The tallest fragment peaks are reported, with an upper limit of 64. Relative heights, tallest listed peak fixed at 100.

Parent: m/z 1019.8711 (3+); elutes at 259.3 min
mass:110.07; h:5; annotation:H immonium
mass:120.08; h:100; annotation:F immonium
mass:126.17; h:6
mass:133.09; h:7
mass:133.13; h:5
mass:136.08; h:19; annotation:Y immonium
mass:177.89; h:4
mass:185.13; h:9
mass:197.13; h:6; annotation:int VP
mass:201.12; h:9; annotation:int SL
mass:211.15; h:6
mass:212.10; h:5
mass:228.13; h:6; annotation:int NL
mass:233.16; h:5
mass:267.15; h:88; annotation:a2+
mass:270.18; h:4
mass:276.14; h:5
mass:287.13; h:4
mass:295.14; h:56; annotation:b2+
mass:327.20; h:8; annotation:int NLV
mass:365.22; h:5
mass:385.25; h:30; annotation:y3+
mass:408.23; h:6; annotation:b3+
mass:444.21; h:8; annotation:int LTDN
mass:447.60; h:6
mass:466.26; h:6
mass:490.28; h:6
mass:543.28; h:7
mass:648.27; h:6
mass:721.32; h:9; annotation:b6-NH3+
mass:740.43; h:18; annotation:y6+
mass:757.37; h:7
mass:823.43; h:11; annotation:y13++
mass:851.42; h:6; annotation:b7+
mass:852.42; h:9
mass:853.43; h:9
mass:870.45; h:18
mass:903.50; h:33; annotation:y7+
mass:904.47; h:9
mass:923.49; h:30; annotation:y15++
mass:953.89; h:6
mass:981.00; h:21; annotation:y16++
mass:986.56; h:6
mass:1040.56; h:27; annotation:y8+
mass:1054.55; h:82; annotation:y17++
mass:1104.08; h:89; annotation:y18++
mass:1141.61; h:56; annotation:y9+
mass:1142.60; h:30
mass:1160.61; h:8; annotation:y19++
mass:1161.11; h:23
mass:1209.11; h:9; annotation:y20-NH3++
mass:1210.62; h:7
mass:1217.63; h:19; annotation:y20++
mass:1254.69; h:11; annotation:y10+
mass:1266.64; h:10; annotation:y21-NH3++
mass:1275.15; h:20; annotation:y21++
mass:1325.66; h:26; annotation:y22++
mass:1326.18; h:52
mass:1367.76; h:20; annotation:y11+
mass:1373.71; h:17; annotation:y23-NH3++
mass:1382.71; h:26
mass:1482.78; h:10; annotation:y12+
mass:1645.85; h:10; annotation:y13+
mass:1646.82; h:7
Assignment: FFLTDNLVFDSLYDLITHYQQVPLR, 0.90
Chemical formula: C145H213N33O40
Precursor mass error: +8.7 ppm
Matched intensity: 74%
From protein: 1-phosphatidylinositol 4,5-bisphosphate phosphodiesterase gamma-1 (PLCG1, P19174)
Location: 621-645
Measured neutral mass: 3056.591 Da

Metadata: Sample: Homo sapiens. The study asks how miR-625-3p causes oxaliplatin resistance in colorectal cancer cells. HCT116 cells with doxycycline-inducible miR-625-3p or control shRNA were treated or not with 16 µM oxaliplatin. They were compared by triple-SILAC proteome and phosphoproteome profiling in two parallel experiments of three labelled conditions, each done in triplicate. SILAC-labelled cell lysates mixed 1:1:1, LysC/trypsin digestion, TiO2 phosphopeptide enrichment (three rounds); nanoLC C18 50 cm, 250 min gradient, Q Exactive DDA Top10 (phospho) or Top12 (proteome); MaxQuant. Sample details: strain: HCT116; material: cells; medium: SILAC RPMI 1640 with dialysed fetal bovine serum; method: triple SILAC, Q Exactive DDA Top12 proteome. Enzyme: trypsin. These are HCD spectra.